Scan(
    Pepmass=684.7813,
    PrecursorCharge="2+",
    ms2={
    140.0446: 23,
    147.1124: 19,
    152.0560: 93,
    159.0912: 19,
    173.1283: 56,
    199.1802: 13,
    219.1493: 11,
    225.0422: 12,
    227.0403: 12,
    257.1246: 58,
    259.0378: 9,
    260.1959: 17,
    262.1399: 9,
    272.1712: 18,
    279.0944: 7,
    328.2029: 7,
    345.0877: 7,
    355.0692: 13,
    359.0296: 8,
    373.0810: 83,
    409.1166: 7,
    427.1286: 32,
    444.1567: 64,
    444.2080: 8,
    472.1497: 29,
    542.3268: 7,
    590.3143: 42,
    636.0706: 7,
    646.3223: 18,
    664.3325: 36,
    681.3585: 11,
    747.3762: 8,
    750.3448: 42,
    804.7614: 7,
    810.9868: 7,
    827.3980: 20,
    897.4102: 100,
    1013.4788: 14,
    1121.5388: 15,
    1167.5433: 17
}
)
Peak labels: y(1) at 147.11 | y(2) at 260.20 | y(6) at 590.31 | y(7) at 750.34 | y(8) at 897.41 | b(2) at 259.04 | b(3) at 373.08 | b(4) at 472.15 | b(3)-H2O at 355.07 | a(3) at 345.09 | a(4) at 444.16
First choice: C(pyrocam)DNVFC(cam)SGADLK (favoured, 75%)

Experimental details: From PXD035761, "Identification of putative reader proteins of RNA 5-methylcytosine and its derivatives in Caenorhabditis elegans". The sample originates from Caenorhabditis elegans. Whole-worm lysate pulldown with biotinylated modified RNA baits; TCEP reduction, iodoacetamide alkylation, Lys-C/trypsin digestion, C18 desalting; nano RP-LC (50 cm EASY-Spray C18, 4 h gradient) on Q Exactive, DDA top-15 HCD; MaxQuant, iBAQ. Conditions of this sample: material: whole worm lysate, RNA bait pulldown; time: gravid adult; medium: NGM plates with E. coli HB101. Proteolysis: trypsin. Mass spectrometer: Q Exactive. The peak lists were processed by MaxQuant, which moves fragments of known charge to their 1+ m/z.